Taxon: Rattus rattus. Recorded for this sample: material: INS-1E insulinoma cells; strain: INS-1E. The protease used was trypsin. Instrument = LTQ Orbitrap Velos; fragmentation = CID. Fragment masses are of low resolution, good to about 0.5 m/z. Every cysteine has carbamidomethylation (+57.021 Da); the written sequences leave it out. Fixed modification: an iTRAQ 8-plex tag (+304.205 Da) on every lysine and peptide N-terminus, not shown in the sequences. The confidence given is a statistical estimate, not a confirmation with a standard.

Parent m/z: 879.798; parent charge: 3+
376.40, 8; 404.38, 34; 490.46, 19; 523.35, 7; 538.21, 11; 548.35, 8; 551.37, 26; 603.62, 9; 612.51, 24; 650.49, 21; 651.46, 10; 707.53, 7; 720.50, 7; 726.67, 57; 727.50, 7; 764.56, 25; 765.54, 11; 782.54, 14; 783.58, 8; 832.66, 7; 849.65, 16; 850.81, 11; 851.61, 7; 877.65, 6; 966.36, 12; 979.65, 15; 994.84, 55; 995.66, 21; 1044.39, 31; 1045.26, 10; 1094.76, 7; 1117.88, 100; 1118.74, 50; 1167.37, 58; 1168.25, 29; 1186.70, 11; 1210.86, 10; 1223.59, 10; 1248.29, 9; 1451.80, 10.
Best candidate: VFVGGLPPDIDEDEITASFRR, 0.99
Theoretical neutral mass: 2636.3753 Da | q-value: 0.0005 | Order not shown by the fragments: P7-D9, I10-D11, E14-R21
Identified fragments: 979.65: y8; 490.46: y8^2; 1094.76: y9; 1223.59: y10; 612.51: y10^2; 1451.80: y12; 726.67: y12^2; 966.36: y17^2; 994.84: y18^2; 1044.39: y19^2; 1117.88: y20^2; 404.38: b1; 551.37: b2; 707.53: b4; 764.56: b5; 877.65: b6; 1186.70: b9; 720.50: y6-17; 603.62: y10-18^2; 376.40: a1; 849.65: a6; 650.49: b3 or b10^2; 765.54: b5+i